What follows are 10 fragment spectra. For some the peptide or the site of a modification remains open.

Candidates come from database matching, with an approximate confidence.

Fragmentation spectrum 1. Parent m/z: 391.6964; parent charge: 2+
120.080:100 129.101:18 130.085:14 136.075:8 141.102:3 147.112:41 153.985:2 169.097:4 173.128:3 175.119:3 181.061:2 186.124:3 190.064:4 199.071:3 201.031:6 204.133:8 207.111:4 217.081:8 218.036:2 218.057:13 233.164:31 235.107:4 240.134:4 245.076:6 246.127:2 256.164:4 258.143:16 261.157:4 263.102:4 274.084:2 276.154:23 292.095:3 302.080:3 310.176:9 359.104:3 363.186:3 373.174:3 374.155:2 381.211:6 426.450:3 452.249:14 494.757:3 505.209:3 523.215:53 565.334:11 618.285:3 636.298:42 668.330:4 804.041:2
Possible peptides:
- GC[Carbamidomethyl]IAAYK (strong, 95%)
Fragment matches:
120.080 100 none
129.101 18 y1-18
130.085 14 y1-17
136.075 8 imm Y
141.102 3 none
147.112 41 y1
153.985 2 none
169.097 4 none
173.128 3 none
175.119 3 none
181.061 2 none
186.124 3 none
190.064 4 a2
199.071 3 none
201.031 6 none
204.133 8 none
207.111 4 none
217.081 8 none
218.036 2 none
218.057 13 b2
233.164 31 none
235.107 4 none
240.134 4 none
245.076 6 none
246.127 2 none
256.164 4 IAA internal
258.143 16 none
261.157 4 none
263.102 4 none
274.084 2 none
276.154 23 none
292.095 3 none
302.080 3 none
310.176 9 y2
359.104 3 none
363.186 3 y6(2+)
373.174 3 none
374.155 2 none
381.211 6 y3
426.450 3 none
452.249 14 y4
494.757 3 none
505.209 3 none
523.215 53 none
565.334 11 y5
618.285 3 none
636.298 42 none
668.330 4 none
804.041 2 none

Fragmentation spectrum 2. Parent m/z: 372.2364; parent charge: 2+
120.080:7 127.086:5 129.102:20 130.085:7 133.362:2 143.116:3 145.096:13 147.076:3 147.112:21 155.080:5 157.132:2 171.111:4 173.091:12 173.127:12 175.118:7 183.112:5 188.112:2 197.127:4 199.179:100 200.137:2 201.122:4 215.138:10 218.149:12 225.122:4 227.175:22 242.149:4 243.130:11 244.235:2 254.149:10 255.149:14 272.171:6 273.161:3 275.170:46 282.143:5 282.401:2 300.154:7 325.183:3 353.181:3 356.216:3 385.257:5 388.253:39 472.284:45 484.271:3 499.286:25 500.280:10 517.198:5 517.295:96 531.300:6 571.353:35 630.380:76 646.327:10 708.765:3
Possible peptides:
- LLEIGAK (strong, 95%)
Fragment matches:
120.080 7 none
127.086 5 none
129.102 20 y1-18
130.085 7 y1-17
133.362 2 none
143.116 3 IG-28 internal
145.096 13 none
147.076 3 none
147.112 21 y1
155.080 5 none
157.132 2 none
171.111 4 IG internal
173.091 12 none
173.127 12 none
175.118 7 none
183.112 5 none
188.112 2 none
197.127 4 none
199.179 100 a2
200.137 2 y2-18
201.122 4 y2-17
215.138 10 none
218.149 12 y2
225.122 4 none
227.175 22 b2
242.149 4 IGA internal
243.130 11 none
244.235 2 none
254.149 10 none
255.149 14 none
272.171 6 none
273.161 3 none
275.170 46 y3
282.143 5 EIG-18 internal
282.401 2 none
300.154 7 EIG internal
325.183 3 none
353.181 3 none
356.216 3 b3
385.257 5 none
388.253 39 y4
472.284 45 none
484.271 3 none
499.286 25 y5-18
500.280 10 none
517.198 5 none
517.295 96 y5
531.300 6 none
571.353 35 none
630.380 76 y6
646.327 10 none
708.765 3 none

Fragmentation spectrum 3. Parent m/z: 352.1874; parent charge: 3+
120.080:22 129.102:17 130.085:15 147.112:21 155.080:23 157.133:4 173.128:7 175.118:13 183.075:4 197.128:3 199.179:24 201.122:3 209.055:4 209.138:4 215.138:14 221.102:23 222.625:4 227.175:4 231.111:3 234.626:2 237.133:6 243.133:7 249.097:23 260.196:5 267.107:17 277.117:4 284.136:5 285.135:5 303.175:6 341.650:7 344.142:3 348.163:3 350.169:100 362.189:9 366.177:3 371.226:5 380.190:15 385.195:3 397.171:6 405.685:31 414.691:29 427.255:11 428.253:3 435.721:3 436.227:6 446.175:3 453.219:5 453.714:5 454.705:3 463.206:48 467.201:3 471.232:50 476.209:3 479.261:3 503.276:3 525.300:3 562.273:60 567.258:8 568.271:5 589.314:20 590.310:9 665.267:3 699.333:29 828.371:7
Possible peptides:
- LLEHVC[Carbamidomethyl]QR (very strong, 99%)
Fragment matches:
120.080 22 none
129.102 17 none
130.085 15 none
147.112 21 none
155.080 23 none
157.133 4 none
173.128 7 none
175.118 13 y1
183.075 4 none
197.128 3 none
199.179 24 a2
201.122 3 none
209.055 4 none
209.138 4 HV-28 internal
215.138 14 LE-28 internal
221.102 23 none
222.625 4 none
227.175 4 b2
231.111 3 none
234.626 2 none
237.133 6 HV internal
243.133 7 LE internal
249.097 23 EH-18 internal
260.196 5 none
267.107 17 EH internal
277.117 4 none
284.136 5 none
285.135 5 none
303.175 6 y2
341.650 7 none
344.142 3 none
348.163 3 EHV-18 internal
350.169 100 y5(2+)
362.189 9 none
366.177 3 EHV internal
371.226 5 none
380.190 15 LEH internal
385.195 3 none
397.171 6 none
405.685 31 y6-18(2+)
414.691 29 y6(2+)
427.255 11 none
428.253 3 none
435.721 3 none
436.227 6 none
446.175 3 y3-17
453.219 5 none
453.714 5 none
454.705 3 none
463.206 48 y3
467.201 3 none
471.232 50 y7(2+)
476.209 3 none
479.261 3 LEHV internal
503.276 3 none
525.300 3 none
562.273 60 y4
567.258 8 none
568.271 5 none
589.314 20 none
590.310 9 none
665.267 3 none
699.333 29 y5
828.371 7 y6

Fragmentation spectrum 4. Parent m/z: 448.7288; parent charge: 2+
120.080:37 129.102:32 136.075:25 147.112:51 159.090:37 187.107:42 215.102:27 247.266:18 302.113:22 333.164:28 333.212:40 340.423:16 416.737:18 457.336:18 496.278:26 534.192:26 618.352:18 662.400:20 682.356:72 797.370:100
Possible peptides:
- VDWYSVK (strong, 95%)
Fragment matches:
120.080 37 none
129.102 32 y1-18
136.075 25 imm Y
147.112 51 y1
159.090 37 imm W
187.107 42 a2
215.102 27 b2
247.266 18 none
302.113 22 DW internal
333.164 28 y5-17(2+)
333.212 40 y3
340.423 16 none
416.737 18 none
457.336 18 none
496.278 26 y4
534.192 26 none
618.352 18 none
662.400 20 none
682.356 72 y5
797.370 100 y6

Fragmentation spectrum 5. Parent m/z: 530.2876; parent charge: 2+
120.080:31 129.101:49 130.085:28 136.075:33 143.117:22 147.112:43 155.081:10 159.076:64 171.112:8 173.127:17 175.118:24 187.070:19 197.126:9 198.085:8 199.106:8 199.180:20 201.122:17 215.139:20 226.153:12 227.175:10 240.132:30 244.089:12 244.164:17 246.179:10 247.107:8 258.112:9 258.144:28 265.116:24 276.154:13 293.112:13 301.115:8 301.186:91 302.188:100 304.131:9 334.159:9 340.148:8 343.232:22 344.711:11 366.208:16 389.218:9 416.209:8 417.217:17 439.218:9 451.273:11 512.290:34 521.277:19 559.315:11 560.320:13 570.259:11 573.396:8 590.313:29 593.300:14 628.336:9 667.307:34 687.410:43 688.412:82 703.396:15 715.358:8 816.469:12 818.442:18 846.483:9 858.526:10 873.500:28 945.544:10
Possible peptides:
- QDLLSVQEK (moderate, 80%)
- something unlisted (very weak, 20%)
Fragment matches:
120.080 31 none
129.101 49 y1-18
130.085 28 y1-17
136.075 33 none
143.117 22 none
147.112 43 y1
155.081 10 none
159.076 64 none
171.112 8 none
173.127 17 none
175.118 24 none
187.070 19 none
197.126 9 none
198.085 8 none
199.106 8 none
199.180 20 none
201.122 17 none
215.139 20 none
226.153 12 none
227.175 10 none
240.132 30 none
244.089 12 b2
244.164 17 none
246.179 10 none
247.107 8 none
258.112 9 none
258.144 28 y2-18
265.116 24 none
276.154 13 y2
293.112 13 none
301.115 8 none
301.186 91 none
302.188 100 none
304.131 9 none
334.159 9 none
340.148 8 b3-17
343.232 22 none
344.711 11 none
366.208 16 none
389.218 9 none
416.209 8 none
417.217 17 none
439.218 9 none
451.273 11 none
512.290 34 none
521.277 19 prec-18(2+)
559.315 11 none
560.320 13 none
570.259 11 none
573.396 8 none
590.313 29 y5
593.300 14 none
628.336 9 none
667.307 34 none
687.410 43 none
688.412 82 none
703.396 15 y6
715.358 8 none
816.469 12 none
818.442 18 none
846.483 9 none
858.526 10 none
873.500 28 none
945.544 10 none

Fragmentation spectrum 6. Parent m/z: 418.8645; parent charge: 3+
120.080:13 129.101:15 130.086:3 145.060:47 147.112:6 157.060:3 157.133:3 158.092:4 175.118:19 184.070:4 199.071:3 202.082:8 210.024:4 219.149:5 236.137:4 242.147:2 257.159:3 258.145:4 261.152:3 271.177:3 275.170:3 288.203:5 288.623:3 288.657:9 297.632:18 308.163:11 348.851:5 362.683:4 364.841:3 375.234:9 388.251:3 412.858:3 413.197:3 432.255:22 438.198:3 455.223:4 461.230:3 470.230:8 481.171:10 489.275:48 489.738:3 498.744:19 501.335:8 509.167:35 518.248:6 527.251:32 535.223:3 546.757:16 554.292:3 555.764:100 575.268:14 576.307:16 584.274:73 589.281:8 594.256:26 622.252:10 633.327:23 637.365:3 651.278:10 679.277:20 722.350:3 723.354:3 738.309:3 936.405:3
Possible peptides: unassigned

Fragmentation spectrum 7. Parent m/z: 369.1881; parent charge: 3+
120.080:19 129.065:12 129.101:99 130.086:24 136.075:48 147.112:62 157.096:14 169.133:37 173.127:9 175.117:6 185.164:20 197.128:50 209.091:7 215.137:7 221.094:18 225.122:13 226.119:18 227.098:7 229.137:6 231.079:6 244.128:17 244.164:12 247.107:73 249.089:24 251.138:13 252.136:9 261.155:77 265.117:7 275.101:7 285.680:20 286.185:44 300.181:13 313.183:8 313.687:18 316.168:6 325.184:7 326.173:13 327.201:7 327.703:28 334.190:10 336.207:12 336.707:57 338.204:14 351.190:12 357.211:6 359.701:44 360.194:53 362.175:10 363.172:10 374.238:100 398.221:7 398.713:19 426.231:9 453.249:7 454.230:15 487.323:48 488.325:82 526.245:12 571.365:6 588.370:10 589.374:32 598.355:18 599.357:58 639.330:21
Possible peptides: unknown

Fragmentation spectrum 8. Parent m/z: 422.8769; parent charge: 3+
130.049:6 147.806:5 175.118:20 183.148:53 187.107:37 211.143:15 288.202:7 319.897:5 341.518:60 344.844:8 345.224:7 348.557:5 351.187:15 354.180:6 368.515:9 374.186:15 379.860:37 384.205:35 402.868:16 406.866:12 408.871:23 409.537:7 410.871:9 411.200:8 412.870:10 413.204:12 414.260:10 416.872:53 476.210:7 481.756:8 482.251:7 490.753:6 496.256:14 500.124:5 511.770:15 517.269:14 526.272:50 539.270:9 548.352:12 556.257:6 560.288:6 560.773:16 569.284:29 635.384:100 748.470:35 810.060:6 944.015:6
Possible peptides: no peptide assigned

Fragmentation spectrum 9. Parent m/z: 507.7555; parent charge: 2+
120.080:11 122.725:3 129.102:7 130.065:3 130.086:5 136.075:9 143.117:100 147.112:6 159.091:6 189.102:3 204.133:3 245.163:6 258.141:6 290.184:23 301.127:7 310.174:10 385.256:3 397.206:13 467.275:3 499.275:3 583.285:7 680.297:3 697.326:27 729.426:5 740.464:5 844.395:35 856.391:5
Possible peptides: unassigned

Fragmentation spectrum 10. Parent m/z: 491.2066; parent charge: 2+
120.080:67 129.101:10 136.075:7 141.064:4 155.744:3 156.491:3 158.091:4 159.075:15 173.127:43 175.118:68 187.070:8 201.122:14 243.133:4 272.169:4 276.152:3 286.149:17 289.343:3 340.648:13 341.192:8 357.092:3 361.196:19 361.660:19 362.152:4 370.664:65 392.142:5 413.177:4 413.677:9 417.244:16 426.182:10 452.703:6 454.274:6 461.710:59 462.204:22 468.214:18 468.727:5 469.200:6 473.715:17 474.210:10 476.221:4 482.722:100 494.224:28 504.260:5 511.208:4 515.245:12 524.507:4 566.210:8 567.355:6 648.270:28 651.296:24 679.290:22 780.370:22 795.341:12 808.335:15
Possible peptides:
- DAFGDDWR (moderate, 70%)
- something unlisted (very weak, 30%)
Fragment matches:
120.080 67 imm F
129.101 10 none
136.075 7 none
141.064 4 none
155.744 3 none
156.491 3 none
158.091 4 y1-17
159.075 15 a2
173.127 43 none
175.118 68 y1
187.070 8 b2
201.122 14 none
243.133 4 none
272.169 4 none
276.152 3 none
286.149 17 none
289.343 3 none
340.648 13 none
341.192 8 none
357.092 3 none
361.196 19 y2
361.660 19 none
362.152 4 none
370.664 65 none
392.142 5 none
413.177 4 none
413.677 9 none
417.244 16 none
426.182 10 none
452.703 6 none
454.274 6 none
461.710 59 none
462.204 22 none
468.214 18 none
468.727 5 none
469.200 6 none
473.715 17 none
474.210 10 none
476.221 4 y3
482.722 100 none
494.224 28 none
504.260 5 none
511.208 4 none
515.245 12 none
524.507 4 none
566.210 8 none
567.355 6 none
648.270 28 y5
651.296 24 none
679.290 22 none
780.370 22 none
795.341 12 y6
808.335 15 none

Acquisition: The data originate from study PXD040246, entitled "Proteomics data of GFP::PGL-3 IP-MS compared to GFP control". Species: Caenorhabditis elegans. Immunoprecipitation-mass spectrometry was used to identify protein components of PGL granules in heat-stressed Caenorhabditis elegans embryos. GFP::PGL-3 was pulled down with GFP-Trap beads from extracts of embryos grown at 26 °C and compared with a GFP-only control pull-down. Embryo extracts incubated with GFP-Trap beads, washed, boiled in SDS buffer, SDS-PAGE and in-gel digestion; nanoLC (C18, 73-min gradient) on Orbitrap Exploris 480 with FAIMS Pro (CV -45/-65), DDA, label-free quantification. Experimental condition: material: embryos; treatment: heat stress (26 °C); extract: GFP-Trap immunoprecipitation. Digestion was done with trypsin. Fragmentation: HCD; instrument: Orbitrap Exploris 480.